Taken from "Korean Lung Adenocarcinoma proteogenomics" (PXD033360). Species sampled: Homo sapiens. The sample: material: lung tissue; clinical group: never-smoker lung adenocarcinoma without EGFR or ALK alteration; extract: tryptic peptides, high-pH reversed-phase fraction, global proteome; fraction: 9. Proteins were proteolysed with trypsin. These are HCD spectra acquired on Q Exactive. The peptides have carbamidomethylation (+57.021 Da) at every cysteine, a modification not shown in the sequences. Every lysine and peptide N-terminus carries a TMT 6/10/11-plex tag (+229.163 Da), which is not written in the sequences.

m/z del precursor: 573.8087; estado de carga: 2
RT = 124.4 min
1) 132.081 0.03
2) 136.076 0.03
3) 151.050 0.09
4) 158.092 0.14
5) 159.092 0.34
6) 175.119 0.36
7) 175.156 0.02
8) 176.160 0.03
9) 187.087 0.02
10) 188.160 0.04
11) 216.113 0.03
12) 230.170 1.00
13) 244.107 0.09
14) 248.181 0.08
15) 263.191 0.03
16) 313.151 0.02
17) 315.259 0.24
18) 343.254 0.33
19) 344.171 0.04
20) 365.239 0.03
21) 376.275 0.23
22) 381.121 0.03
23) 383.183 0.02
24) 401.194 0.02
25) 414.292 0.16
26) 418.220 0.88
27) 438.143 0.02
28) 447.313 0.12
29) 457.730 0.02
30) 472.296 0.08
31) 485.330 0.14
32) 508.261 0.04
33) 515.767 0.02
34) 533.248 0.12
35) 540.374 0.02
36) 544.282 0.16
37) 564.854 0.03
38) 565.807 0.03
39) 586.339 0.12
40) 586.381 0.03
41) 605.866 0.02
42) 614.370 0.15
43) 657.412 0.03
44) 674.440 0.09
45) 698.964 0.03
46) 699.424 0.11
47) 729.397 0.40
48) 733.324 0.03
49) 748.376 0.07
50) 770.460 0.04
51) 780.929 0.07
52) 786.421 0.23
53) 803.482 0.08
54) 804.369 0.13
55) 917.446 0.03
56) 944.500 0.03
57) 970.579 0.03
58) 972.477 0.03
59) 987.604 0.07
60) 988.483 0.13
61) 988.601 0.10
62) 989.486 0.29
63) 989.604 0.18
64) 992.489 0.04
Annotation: {"y1 +R": 175.119, "y3 +GW": 418.220, "y4 +D": 533.248, "y6 +AE": 733.324, "y7 +A": 804.369, "b1 +L": 343.254, "b2 +A": 414.292, "b3 +A": 485.330, "b4 +E": 614.370, "b5 +D": 729.397, "b6 +G": 786.421, "y1-NH3": 158.092, "y2-NH3": 344.171, "y3-NH3": 401.194, "a1": 315.259, "a4": 586.381, "internal-GW-CO": 216.113, "internal-GW": 244.107, "immonium W": 159.092, "whole tag": 230.170}
Best hit: LAAEDGWR
Est. probability: 99%
Lower-ranked matches: none found
PTMs: only the fixed ones
Formula: C48[13C]4H80N13[15N]O15
Theoretical neutral mass: 1145.6032 Da
Matched intensity: 63%
Source protein: Coronin-2A (CORO2A, Q92828)
Species: Homo sapiens
Neutral mass: 1145.603 Da
Order taken from the database: none